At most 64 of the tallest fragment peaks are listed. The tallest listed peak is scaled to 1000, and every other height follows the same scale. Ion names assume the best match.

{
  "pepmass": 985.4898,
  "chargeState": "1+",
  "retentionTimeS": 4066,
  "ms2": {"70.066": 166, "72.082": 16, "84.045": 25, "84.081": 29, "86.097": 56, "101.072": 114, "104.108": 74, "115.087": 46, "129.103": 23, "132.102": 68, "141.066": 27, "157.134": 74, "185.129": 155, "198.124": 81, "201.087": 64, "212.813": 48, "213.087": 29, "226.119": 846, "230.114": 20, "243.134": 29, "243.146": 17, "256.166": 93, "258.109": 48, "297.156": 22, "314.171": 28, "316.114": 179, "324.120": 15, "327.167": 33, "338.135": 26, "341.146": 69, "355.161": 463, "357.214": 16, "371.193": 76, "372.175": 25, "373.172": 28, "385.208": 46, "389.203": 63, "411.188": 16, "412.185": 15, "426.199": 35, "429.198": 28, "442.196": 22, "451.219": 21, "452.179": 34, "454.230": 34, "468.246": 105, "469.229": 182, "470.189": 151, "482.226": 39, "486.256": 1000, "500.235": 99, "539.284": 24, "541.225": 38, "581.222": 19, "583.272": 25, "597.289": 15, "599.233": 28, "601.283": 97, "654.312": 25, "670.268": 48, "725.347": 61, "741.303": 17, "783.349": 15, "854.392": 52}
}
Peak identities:
70.066  imm P
84.045  imm E-H2O
86.097  imm L/I
101.072  imm Q
132.102  y1
157.134  a2
185.129  b2
198.124  internal PQ-CO
201.087  internal AE
213.087  internal DP
226.119  internal PQ
230.114  internal QE-CO
243.134  y2-H2O
256.166  b3
258.109  internal QE
314.171  internal LAE
316.114  internal AED
341.146  internal DPQ
355.161  internal PQE
357.214  a4
371.193  y3-H2O
385.208  b4
389.203  y3
429.198  internal LAED
468.246  y4-H2O
469.229  y4-NH3
470.189  internal EDPQ
482.226  b5-H2O
486.256  y4
500.235  b5
583.272  y5-H2O
597.289  b6
601.283  y5
725.347  b7
783.349  y7-H2O
854.392  b8
Sequence: ALAEDPQEL [confident, 99%]
PTMs: none | Elemental formula: C42H68N10O17 | Calculated mass: 984.4764 Da | Precursor mass error: +6.2 ppm | Matched intensity: 85% | Cleavages seen: 7 of 8 | Protein match: Cell division cycle and apoptosis regulator protein 1 (CCAR1, Q8IX12) | Location: 466-474 | Species: Homo sapiens | Precursor neutral mass: 984.483 Da | Residues whose order the peaks leave open: A1-L2

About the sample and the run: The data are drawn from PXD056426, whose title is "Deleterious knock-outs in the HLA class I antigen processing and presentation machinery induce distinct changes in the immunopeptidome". In terms of species, the sample is from Homo sapiens. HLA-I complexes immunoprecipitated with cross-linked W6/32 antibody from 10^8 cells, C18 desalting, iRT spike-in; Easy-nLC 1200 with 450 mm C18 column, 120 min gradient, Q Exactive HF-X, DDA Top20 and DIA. The sample: strain: HAP1; material: cultured cells; extract: HLA class I immunopeptides (W6/32 immunoprecipitation). Digestion protocol: none (no protease). Fragmentation was done with HCD.